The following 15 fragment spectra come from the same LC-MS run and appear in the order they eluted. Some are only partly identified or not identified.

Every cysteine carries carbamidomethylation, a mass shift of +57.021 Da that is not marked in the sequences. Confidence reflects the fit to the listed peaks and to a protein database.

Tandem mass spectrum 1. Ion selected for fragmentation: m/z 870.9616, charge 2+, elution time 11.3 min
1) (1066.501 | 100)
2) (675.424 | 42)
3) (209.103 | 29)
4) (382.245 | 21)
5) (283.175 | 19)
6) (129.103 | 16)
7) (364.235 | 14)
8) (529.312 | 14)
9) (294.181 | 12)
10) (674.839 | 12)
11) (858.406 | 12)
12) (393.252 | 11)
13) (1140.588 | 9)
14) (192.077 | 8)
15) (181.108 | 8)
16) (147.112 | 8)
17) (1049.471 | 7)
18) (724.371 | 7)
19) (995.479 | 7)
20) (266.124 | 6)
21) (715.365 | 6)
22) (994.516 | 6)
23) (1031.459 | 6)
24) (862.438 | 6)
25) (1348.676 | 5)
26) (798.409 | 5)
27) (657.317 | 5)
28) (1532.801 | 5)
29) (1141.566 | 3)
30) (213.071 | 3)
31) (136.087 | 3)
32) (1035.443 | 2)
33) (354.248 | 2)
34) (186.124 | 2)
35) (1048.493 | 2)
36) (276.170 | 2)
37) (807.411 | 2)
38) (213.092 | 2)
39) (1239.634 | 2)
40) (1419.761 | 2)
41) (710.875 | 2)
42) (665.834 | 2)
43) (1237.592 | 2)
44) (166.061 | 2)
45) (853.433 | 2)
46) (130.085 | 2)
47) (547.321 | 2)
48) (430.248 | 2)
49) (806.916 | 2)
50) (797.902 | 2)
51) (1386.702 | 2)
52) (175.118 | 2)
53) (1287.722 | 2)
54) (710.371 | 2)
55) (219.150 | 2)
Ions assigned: none made
Rank 1: no reliable match

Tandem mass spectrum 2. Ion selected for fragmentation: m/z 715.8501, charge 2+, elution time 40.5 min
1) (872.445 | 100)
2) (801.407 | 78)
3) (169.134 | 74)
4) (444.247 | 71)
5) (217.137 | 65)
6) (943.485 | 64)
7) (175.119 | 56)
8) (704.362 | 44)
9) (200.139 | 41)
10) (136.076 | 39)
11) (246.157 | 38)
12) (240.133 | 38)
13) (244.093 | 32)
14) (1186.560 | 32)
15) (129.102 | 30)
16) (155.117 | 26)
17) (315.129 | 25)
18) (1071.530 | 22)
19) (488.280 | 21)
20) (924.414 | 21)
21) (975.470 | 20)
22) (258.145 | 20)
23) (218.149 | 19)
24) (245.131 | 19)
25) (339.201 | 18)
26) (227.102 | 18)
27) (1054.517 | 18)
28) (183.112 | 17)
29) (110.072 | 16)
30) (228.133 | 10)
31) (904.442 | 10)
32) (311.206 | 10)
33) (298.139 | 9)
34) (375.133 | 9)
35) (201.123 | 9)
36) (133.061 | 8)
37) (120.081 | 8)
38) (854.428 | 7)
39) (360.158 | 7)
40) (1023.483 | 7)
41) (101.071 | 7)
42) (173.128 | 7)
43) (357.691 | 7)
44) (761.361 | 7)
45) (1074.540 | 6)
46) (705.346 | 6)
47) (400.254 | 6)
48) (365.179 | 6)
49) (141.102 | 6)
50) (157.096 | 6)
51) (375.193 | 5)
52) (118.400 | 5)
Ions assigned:
- y1, 175.119
- y3, 375.193
- y4, 488.280
- y6(2+), 357.691
- y7, 801.407
- y8, 872.445
- y9, 943.485
- y10, 1071.530
- y11, 1186.560
- b2, 245.131
- b3, 360.158
- y8-H2O, 854.428
- y10-NH3, 1054.517
- a2, 217.137
- int. PE, 227.102
- int. DQ, 244.093
- int. DQA, 315.129
- int. MDQ, 375.133
- imm Q, 101.071
Rank 1: LMDQAASPEIE[Methyl]GR
Confidence: 0.50
Could also be: LMDQAASPEIEGR[Methyl], 0.15
The peaks do not settle the modification site.

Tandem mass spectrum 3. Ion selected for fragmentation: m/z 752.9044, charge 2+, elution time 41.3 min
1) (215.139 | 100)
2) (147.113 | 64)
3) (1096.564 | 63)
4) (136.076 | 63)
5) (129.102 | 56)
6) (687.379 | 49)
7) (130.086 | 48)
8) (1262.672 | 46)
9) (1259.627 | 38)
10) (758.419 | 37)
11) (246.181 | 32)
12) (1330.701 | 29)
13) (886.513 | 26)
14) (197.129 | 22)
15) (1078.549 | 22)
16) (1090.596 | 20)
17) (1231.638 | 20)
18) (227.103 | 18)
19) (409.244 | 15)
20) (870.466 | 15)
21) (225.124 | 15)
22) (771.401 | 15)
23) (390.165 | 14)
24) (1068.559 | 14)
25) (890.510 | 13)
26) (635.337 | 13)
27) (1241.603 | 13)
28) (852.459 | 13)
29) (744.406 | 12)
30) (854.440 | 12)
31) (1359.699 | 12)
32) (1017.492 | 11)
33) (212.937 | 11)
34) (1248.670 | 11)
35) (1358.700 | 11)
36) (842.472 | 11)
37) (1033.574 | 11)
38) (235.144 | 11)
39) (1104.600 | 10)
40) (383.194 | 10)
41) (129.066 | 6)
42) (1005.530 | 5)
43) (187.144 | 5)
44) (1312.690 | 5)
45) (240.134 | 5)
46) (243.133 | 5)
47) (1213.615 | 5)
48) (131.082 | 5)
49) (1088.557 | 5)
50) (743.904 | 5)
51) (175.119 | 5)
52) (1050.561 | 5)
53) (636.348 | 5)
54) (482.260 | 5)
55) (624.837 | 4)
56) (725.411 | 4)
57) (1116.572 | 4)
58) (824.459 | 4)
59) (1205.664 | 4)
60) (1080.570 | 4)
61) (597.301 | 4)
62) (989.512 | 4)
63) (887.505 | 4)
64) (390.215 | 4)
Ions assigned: none made
Rank 1: no peptide assigned

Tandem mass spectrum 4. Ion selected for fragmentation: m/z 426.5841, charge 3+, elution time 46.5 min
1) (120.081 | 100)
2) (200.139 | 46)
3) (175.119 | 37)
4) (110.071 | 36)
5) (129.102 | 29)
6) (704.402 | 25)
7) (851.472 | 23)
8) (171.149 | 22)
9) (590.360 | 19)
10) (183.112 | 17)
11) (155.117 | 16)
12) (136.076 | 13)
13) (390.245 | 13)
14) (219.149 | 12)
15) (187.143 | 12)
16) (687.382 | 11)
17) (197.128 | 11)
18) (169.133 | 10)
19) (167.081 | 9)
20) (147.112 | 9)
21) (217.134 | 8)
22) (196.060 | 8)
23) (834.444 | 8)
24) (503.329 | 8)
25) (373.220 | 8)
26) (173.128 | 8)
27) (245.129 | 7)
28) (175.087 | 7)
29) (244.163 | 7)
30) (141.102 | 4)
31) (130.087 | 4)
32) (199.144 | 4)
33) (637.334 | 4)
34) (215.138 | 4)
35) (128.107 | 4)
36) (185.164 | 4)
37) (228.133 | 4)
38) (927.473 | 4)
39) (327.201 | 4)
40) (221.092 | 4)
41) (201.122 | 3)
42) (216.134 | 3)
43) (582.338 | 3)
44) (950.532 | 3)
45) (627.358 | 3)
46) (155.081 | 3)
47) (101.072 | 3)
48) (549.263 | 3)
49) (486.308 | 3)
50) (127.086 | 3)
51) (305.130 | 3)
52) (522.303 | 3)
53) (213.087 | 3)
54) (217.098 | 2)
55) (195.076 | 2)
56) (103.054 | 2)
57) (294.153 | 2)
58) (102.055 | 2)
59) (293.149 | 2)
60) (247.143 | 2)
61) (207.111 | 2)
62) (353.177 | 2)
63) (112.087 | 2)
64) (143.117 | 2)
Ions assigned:
- y1, 175.119
- y3, 390.245
- y4, 503.329
- y5, 590.360
- y6, 704.402
- y7, 851.472
- y8, 950.532
- b2, 228.133
- b3, 327.201
- b6, 687.382
- y3-NH3, 373.220
- y7-NH3, 834.444
- a2, 200.139
- int. VV-CO, 171.149
- int. SL-CO, 173.128
- int. SL-H2O, 183.112
- int. VV, 199.144
- int. SL, 201.122
- int. SK, 216.134
- int. VF-CO, 219.149
- int. VF, 247.143
- imm R-NH3, 112.087
- imm F, 120.081
Rank 1: NLVVFNSLSKR at M+1
Confidence: 0.99

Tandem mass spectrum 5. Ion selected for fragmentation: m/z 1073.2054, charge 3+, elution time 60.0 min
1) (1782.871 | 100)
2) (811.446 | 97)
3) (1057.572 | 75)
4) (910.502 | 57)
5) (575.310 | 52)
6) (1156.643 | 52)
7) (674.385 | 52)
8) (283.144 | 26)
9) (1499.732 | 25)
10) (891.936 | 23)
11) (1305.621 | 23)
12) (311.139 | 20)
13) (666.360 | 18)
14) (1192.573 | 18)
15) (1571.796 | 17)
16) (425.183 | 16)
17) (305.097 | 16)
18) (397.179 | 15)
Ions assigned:
- y5, 575.310
- y6, 674.385
- y7, 811.446
- y8, 910.502
- y9, 1057.572
- y10, 1156.643
- y14, 1499.732
- y17, 1782.871
- y17(2+), 891.936
- b2, 311.139
- b3, 425.183
- b11, 1305.621
- a2, 283.144
- a3, 397.179
Rank 1: FYNSQKGYGFIKPDAGGNDVFVHVTAVER at M+2
Confidence: 0.90

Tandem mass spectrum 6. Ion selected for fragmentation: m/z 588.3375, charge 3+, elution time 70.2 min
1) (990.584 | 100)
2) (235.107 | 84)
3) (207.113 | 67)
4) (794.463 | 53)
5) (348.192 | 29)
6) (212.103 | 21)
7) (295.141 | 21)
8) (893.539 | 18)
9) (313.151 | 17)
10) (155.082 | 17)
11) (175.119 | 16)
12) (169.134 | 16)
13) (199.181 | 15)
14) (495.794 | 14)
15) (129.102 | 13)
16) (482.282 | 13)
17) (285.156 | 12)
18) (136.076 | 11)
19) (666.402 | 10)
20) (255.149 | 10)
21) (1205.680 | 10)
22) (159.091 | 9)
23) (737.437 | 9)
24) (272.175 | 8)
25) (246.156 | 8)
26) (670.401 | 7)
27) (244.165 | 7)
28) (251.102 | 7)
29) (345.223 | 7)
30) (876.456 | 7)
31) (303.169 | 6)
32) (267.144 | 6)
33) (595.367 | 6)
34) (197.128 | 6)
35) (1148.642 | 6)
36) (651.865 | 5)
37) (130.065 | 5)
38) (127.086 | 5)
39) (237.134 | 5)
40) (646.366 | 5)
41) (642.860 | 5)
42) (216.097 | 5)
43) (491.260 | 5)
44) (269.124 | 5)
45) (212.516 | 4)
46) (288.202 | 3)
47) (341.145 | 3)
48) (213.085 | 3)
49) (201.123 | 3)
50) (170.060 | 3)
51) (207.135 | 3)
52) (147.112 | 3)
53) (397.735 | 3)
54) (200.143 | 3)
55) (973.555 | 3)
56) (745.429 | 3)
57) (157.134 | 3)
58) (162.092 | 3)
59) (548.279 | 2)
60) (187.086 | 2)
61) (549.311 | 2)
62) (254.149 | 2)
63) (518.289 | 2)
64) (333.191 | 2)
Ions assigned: none made
Rank 1: none found

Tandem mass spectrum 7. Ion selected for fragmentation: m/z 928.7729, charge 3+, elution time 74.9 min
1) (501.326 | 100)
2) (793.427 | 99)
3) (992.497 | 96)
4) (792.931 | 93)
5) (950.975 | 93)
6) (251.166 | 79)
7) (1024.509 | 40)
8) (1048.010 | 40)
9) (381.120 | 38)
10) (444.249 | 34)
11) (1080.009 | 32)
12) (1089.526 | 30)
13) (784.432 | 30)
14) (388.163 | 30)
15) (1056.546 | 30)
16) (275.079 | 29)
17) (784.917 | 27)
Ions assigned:
- y4, 501.326
- y4(2+), 251.166
- y8(2+), 444.249
- y14(2+), 792.931
- y18(2+), 950.975
- y19(2+), 1024.509
- b3, 381.120
- y14-NH3(2+), 784.432
- y19-CH4SO(2+), 992.497
- y20-NH3(2+), 1080.009
- int. CN, 275.079
- int. CNL, 388.163
- y14(2+) iso1, 793.427
Rank 1: YGCNLQM[Oxidation]GGSDQWGNIVTGIDLGRR at M+1
Confidence: 0.90

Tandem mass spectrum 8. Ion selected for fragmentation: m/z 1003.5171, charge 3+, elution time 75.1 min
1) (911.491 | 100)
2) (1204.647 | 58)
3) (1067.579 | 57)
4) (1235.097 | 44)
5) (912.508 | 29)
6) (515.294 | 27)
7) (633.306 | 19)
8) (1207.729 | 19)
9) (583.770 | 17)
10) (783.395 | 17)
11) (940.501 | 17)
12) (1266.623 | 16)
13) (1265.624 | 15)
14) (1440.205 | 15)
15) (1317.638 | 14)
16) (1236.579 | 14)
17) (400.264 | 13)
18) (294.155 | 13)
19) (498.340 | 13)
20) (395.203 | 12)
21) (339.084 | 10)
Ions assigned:
- y3, 400.264
- y4, 515.294
- y8, 911.491
- y10, 1067.579
- y11, 1204.647
- b11(2+), 583.770
- b12, 1265.624
- b12(2+), 633.306
- y16-H2O(2+), 912.508
- int. VHG, 294.155
- b12 iso1, 1266.623
Rank 1: IGDHTTNIAENVYYLVHGVPIADDRPK at M+1
Confidence: 0.90

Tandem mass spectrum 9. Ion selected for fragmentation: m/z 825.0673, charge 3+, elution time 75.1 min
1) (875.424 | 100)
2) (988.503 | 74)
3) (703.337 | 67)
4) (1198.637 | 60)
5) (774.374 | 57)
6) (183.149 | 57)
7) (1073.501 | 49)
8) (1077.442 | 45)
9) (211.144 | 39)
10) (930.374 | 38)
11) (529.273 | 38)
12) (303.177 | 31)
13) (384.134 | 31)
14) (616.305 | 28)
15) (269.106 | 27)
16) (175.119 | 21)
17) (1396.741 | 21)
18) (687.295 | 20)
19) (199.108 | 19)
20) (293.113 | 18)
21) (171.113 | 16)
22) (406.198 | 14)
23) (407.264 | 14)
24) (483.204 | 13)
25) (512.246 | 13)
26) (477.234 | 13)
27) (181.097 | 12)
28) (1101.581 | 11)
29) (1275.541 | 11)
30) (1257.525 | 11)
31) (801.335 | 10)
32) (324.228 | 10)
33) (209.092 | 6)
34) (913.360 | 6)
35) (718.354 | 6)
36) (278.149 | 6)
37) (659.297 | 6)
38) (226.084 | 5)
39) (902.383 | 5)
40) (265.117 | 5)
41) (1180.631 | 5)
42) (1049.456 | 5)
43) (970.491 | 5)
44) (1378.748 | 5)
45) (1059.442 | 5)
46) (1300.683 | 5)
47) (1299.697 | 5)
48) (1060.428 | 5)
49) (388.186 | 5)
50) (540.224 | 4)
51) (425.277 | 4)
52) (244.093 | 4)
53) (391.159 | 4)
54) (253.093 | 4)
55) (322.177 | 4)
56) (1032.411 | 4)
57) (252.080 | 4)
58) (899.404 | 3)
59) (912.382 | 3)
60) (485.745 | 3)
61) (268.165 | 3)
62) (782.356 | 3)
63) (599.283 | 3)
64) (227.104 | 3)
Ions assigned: none made
Rank 1: no peptide assigned

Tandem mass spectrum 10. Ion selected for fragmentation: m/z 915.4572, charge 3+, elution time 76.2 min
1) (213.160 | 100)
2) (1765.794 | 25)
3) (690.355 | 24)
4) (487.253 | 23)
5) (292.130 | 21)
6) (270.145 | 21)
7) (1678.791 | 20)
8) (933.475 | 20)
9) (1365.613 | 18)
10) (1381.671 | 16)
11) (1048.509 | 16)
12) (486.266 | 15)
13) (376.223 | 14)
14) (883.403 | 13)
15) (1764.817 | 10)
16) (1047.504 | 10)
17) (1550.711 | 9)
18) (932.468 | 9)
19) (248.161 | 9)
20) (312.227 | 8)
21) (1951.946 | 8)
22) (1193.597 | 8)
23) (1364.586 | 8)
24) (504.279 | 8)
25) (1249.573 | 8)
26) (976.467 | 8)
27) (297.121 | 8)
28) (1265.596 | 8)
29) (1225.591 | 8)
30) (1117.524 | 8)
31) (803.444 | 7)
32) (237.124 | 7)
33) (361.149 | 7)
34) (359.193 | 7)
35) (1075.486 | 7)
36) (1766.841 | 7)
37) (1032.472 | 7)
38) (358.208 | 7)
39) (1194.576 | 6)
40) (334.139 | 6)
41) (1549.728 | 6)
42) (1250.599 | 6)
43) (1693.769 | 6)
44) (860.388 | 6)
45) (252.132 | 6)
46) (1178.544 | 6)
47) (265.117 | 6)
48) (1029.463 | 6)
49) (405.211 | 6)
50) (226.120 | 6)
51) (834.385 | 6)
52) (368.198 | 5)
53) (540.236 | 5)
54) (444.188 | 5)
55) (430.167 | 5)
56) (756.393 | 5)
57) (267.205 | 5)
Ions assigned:
- y2, 248.161
- y3, 376.223
- y4, 504.279
- y5, 690.355
- y6, 803.444
- y7, 932.468
- y8, 1047.504
- y10, 1265.596
- y15, 1693.769
- y3-H2O, 358.208
- y3-NH3, 359.193
- y4-H2O, 486.266
- y4-NH3, 487.253
- b17-H2O, 1678.791
- y7 iso1, 933.475
- y8 iso1, 1048.509
Rank 1: VVVSTYQSVSGAGKDAM[Oxidation]DELWQQTK at M+1
Confidence: 0.90

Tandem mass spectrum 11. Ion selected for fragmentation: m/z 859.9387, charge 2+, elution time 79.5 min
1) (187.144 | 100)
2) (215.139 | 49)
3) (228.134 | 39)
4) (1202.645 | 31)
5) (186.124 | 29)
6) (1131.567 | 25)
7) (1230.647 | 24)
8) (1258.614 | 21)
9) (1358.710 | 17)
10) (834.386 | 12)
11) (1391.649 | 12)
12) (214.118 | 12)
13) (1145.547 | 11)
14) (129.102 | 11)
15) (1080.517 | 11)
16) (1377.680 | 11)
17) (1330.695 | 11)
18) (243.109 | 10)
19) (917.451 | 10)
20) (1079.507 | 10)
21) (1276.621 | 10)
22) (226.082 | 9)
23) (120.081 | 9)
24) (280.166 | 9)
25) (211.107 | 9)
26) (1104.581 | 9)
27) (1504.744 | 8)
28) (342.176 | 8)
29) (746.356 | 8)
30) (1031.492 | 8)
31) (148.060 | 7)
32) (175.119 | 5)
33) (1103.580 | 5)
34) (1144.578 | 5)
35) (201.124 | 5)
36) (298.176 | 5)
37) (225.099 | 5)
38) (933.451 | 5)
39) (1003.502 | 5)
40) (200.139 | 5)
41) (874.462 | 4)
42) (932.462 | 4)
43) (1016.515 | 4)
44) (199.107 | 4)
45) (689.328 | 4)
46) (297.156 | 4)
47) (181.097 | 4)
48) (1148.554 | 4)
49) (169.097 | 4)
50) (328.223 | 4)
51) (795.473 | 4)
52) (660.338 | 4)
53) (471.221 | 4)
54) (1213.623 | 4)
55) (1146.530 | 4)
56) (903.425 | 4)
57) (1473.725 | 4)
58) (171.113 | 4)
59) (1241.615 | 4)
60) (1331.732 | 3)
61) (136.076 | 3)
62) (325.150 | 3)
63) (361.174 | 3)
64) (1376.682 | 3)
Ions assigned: none made
Rank 1: unidentified

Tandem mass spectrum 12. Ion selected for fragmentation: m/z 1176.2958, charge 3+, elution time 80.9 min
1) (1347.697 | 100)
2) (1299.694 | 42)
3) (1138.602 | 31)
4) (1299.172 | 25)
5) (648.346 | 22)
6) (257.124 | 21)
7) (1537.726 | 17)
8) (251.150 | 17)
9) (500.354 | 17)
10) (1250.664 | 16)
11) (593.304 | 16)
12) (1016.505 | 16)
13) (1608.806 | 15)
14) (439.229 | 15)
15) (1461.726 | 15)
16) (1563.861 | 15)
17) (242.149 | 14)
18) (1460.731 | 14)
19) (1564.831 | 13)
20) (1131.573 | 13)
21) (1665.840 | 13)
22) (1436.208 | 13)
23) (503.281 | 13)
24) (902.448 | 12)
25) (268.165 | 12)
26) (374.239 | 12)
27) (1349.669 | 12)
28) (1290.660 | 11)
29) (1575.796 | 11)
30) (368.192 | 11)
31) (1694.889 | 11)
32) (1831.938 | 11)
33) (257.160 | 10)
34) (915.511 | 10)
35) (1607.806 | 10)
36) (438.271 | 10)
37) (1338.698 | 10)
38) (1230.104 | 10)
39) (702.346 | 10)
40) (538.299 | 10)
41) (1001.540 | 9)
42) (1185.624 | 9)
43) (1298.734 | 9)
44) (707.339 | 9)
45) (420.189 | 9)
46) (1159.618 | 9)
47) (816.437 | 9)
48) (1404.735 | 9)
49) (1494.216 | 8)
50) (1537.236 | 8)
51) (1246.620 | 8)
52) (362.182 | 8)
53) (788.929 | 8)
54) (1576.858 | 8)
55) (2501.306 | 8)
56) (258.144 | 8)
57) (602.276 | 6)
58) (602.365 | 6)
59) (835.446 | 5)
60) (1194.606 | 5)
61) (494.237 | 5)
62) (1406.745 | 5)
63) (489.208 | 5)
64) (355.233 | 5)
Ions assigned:
- y4, 500.354
- y11, 1298.734
- y14, 1563.861
- y23(2+), 1250.664
- y24(2+), 1299.172
- y25(2+), 1347.697
- b3, 257.124
- b4, 420.189
- b17, 1694.889
- b18, 1831.938
- y2-NH3, 257.160
- y24-NH3(2+), 1290.660
- y25-H2O(2+), 1338.698
- b5-H2O, 489.208
- b7-NH3, 702.346
- b16-NH3, 1564.831
- int. VTG, 258.144
Rank 1: NAAYSIVIPPPNVTGSLHMGHALNNTLQDILVR at M+1
Confidence: 0.90

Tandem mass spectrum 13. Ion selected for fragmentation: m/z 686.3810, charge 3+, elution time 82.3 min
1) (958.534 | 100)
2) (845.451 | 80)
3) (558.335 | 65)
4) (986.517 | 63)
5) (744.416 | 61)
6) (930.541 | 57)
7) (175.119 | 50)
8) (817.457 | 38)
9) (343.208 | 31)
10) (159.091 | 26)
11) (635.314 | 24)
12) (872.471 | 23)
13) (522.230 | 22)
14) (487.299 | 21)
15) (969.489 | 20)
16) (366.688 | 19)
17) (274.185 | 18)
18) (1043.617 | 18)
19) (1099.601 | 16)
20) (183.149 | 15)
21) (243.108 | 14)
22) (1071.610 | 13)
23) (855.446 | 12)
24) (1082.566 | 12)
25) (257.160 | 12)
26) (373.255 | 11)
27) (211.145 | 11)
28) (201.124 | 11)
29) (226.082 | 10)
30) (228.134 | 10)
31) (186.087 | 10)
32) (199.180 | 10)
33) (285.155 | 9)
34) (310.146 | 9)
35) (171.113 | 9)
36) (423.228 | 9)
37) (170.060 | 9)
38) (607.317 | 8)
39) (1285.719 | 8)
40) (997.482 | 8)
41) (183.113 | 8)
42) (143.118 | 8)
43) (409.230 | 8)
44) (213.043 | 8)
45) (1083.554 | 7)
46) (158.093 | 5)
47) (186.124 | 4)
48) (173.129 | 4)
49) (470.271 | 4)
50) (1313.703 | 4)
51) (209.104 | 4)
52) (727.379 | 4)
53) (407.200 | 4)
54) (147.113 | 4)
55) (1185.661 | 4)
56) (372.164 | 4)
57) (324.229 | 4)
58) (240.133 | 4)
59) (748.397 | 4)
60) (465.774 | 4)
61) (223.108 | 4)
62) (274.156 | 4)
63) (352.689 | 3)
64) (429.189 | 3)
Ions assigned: none made
Rank 1: not identified

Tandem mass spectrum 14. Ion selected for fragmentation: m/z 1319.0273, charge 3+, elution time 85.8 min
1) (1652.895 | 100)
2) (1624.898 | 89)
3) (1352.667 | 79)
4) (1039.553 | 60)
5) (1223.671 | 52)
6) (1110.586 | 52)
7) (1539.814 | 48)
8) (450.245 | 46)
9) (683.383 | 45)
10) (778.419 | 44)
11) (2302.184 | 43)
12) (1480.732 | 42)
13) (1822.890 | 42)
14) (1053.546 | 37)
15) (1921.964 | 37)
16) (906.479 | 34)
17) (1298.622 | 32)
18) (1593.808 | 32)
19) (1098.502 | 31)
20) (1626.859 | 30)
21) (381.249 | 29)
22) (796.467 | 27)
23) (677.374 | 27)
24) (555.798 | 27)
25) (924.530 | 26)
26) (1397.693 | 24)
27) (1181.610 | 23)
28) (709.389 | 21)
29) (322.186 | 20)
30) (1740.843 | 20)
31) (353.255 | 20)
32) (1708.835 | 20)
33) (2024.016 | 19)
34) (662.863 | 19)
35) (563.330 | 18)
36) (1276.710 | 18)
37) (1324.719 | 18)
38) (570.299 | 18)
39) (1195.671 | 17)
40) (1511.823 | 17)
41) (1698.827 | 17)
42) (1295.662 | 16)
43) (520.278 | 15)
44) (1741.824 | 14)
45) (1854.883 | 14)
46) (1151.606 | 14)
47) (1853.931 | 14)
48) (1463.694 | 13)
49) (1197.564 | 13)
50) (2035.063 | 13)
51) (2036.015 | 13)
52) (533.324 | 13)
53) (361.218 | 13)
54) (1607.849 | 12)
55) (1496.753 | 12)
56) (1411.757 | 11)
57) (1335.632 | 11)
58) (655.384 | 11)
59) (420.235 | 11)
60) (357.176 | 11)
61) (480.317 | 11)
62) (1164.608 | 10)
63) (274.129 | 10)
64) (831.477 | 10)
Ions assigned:
- y3, 361.218
- y10, 1098.502
- y11, 1197.564
- y12, 1298.622
- y13, 1397.693
- y14, 1496.753
- y16, 1740.843
- y17, 1853.931
- b4, 420.235
- b5, 533.324
- b8, 831.477
- b13, 1276.710
- y19-H2O, 2036.015
- b3-H2O, 274.129
- b6-H2O(2+), 322.186
Rank 1: GPHKIQGIGAGFIPGNLDQSLIDEVVTVSSDTAFEVSR at M+1
Confidence: 0.80
Could also be: GPHKIQGIGAGFIPGN[Deamidated]LDQSLIDEVVTVSSDTAFEVSR, 0.05
A deamidated peptide is hard to tell from a heavier isotope of the unmodified one.

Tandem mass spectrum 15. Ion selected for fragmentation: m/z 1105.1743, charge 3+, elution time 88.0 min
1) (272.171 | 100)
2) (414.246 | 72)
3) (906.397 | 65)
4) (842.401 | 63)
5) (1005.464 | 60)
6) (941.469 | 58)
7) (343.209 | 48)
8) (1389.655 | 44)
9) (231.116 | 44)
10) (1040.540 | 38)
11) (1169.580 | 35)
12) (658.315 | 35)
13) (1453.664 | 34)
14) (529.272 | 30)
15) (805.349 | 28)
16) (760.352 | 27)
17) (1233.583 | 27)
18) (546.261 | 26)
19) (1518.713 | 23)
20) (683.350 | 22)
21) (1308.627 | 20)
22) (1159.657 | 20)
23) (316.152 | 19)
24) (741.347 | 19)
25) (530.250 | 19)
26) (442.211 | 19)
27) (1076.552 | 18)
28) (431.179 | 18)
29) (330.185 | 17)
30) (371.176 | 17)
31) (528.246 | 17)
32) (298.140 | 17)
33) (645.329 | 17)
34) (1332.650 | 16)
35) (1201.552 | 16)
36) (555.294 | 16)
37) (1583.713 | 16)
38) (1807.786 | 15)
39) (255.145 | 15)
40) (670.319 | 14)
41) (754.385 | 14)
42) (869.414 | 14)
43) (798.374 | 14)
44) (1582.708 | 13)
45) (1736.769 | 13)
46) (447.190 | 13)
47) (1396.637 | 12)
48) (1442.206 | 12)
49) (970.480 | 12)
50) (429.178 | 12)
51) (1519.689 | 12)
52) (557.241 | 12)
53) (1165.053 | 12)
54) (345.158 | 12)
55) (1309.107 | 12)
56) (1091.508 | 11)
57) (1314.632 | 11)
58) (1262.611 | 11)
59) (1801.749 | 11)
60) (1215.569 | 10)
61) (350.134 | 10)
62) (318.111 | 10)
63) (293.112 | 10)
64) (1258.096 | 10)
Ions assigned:
- y2, 272.171
- y3, 343.209
- y4, 414.246
- y5, 529.272
- y6, 658.315
- y7, 805.349
- y8, 906.397
- y9, 1005.464
- y11, 1233.583
- y12, 1396.637
- y13, 1453.664
- y14, 1582.708
- b2, 231.116
- b3, 330.185
- b5, 546.261
- b11, 1215.569
- y2-NH3, 255.145
- y7-CH4SO, 741.347
- y8-CH4SO, 842.401
- y9-CH4SO, 941.469
- y10-CH4SO, 1040.540
- y11-CH4SO, 1169.580
- y12-CH4SO, 1332.650
- y13-CH4SO, 1389.655
- y14-CH4SO, 1518.713
- b5-H2O, 528.246
- int. YE, 293.112
- int. VSE-H2O, 298.140
- int. VSE, 316.152
- int. MEG, 318.111
- int. ICA, 345.158
- int. EGY, 350.134
- int. PIC, 371.176
- int. PICA, 442.211
- int. MVSE, 447.190
- int. PICAL, 555.294
- y14 iso1, 1583.713
Rank 1: VMVSEIDPICALQ[Deamidated]AAMEGYEVVTM[Oxidation]EDAAPR at M+1
Confidence: 0.60
Could also be: VMVSEIDPICALQAAMEGYEVVTM[Oxidation]EDAAPR at M+2, 0.30
A deamidated peptide is hard to tell from a heavier isotope of the unmodified one.

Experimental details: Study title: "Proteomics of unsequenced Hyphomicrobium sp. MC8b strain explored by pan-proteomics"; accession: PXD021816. The sample originates from Hyphomicrobium sp. MC8b. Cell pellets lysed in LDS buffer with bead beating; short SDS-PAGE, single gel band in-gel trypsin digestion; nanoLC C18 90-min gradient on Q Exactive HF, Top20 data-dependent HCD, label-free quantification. Sample details: strain: MC8b; material: cells; medium: mineral minimal medium; time: exponential phase; genome: PRJEB40967. Protease used: trypsin. The data come from Q Exactive HF.